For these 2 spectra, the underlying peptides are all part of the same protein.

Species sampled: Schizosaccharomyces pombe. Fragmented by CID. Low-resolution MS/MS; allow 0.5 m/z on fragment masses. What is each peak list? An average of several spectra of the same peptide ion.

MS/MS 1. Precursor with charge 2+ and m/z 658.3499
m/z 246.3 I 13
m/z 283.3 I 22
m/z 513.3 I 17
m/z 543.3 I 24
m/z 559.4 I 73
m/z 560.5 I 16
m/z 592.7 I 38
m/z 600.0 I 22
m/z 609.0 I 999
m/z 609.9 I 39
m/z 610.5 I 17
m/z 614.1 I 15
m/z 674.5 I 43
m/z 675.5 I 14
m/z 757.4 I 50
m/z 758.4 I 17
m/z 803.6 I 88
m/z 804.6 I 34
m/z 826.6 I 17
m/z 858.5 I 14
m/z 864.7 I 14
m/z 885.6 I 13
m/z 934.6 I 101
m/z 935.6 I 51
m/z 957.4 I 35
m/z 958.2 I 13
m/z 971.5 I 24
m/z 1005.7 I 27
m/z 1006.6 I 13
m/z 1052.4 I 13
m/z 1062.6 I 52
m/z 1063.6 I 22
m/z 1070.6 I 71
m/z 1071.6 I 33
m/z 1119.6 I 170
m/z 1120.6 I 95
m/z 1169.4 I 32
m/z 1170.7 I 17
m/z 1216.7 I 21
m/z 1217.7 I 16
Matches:
1. VPGGAMEDSLLVK (confidence 99%)
Identified fragments:
609.0,y12++
1119.6,y11
934.6,y8
1120.6,y11 M+1
803.6,y7
559.4,y5
1070.6,b11
1062.6,y10
935.6,y8 M+1
757.4,b8
674.5,y6
957.4,b10
804.6,y7 M+1
1071.6,b11 M+1
1005.7,y9
283.3,a4
600.0,y12-H2O++
1063.6,y10 M+1
1216.7,y12
758.4,b8 M+1
513.3,b6
1217.7,y12 M+1
560.5,y5 M+1
675.5,y6 M+1
1006.6,y9 M+1
246.3,y2

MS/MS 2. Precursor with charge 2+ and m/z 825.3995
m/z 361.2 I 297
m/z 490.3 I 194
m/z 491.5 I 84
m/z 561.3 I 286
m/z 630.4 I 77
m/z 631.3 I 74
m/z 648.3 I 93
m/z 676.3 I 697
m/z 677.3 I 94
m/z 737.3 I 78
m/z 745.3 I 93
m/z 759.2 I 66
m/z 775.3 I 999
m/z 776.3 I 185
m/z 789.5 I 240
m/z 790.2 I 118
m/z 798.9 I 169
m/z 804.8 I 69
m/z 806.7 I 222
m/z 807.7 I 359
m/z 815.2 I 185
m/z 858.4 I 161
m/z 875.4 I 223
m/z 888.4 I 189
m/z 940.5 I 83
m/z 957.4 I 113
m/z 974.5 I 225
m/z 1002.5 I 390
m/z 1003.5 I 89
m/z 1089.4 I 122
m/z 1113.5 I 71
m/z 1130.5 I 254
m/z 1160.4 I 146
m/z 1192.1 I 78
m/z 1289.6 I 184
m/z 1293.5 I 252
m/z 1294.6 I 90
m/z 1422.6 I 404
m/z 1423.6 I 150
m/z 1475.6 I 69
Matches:
1. VQEYQNIVDAEWR (confidence 99%)
Identified fragments:
775.3,y6
676.3,y5
1422.6,y11
1002.5,y8
361.2,y2
561.3,y4
1130.5,y9
1293.5,y10
974.5,b8
875.4,b7
490.3,y3
888.4,y7
776.3,y6 M+1
1289.6,b11
858.4,b7-NH3
1423.6,y11 M+1
1160.4,b10
1089.4,b9
957.4,b8-NH3
677.3,y5 M+1
648.3,b5
745.3,b6-NH3
1294.6,y10 M+1
1003.5,y8 M+1
630.4,b5-H2O
1113.5,y9-NH3
1475.6,b12

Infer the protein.
Probable T-complex protein 1 subunit eta (cct7, P87153).

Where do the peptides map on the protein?
VPGGAMEDSLLVK (205-217), VQEYQNIVDAEWR (265-277).

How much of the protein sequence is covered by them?
26 of 558 residues; coverage 5%.